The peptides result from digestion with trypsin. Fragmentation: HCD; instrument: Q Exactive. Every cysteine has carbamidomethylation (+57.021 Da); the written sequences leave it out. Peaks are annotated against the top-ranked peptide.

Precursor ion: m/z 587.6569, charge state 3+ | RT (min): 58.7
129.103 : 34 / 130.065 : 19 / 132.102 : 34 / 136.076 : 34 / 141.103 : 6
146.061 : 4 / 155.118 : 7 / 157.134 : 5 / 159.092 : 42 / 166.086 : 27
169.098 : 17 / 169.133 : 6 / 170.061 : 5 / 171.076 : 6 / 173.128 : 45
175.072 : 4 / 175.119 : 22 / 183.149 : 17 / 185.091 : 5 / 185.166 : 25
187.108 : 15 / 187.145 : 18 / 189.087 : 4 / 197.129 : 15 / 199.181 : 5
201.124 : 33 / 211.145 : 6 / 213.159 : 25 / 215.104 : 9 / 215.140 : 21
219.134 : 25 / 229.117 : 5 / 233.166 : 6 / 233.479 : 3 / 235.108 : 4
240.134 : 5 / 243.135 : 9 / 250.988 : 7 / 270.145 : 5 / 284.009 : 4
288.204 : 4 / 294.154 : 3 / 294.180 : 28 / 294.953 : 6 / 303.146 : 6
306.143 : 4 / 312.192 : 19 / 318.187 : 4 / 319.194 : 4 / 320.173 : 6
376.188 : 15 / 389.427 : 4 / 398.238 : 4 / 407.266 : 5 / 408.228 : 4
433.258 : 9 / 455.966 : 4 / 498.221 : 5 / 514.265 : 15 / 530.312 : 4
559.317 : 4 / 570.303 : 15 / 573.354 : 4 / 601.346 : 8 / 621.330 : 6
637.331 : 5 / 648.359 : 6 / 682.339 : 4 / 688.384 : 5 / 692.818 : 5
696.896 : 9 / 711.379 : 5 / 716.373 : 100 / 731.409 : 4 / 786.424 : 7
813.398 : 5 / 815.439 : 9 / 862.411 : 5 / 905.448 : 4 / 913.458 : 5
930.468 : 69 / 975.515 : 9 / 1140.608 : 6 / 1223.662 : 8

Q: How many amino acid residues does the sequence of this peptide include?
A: Its length is 16 residues.

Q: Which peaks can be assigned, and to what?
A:
132.102,y1
219.134,y2
320.173,b2
433.258,b3
530.312,b4
601.346,b5
716.373,b6
815.439,b7
408.228,b7^2
930.468,b8
514.265,b9^2
1140.608,b10
621.330,b11^2
201.124,y2-H2O
303.146,b2-NH3
573.354,a5
294.180,internal PLT-H2O
312.192,internal PLT
498.221,internal PADVD
136.076,Imm-Y

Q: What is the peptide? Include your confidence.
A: YRIPADVDPLTITSSL
Conf.: confident
Not ruled out: n/a

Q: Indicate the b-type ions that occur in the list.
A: b2, b3, b4, b5, b6, b7, b8, b9, b10 and b11.

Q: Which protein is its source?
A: Alpha-crystallin B chain (CRYAB, P02511), residues 122 to 137.

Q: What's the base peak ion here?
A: Ion b6 is the peak at m/z 716.373: the first 6 residues (YRIPAD), charge 1+.